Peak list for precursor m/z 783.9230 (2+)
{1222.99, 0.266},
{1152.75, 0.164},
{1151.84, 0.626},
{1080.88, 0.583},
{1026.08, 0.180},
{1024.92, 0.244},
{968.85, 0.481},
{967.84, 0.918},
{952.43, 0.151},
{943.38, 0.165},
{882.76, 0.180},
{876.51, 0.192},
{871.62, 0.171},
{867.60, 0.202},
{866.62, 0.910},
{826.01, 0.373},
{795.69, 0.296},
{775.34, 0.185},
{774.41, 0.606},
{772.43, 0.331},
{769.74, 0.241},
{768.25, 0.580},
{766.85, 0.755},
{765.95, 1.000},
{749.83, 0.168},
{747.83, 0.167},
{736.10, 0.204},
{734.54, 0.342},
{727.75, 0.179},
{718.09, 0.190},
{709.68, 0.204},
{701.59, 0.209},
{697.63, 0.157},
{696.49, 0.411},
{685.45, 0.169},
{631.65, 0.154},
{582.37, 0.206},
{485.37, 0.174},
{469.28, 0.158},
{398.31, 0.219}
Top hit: ESGAAALTAVYSVLSK - 90%
Monoisotopic mass: 1565.8301 Da | Mass error: +0.9 ppm | Intensity explained: 48% | Measured neutral mass: 1565.831 Da
Matched peaks:
mz,ion
398.31,b5-H2O
469.28,b6-H2O
582.37,b7-H2O
696.49,y6
697.63,y6 isotope
701.59,b8
772.43,b9
795.69,y7
866.62,y8
867.60,y8 isotope
871.62,b10
967.84,y9
968.85,y9 isotope
1080.88,y10
1151.84,y11
1152.75,y11 isotope
1222.99,y12

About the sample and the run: This sample is of Selaginella moellendorffii origin. Conditions of this sample: run type: fraction series; material: green tissue; extract: native protein extract, size exclusion chromatography; fraction: SEC fraction 33. The proteins underwent trypsin digestion. Tandem mass spectra were obtained on Orbitrap Fusion Lumos. Fragment tolerance: 0.5 m/z.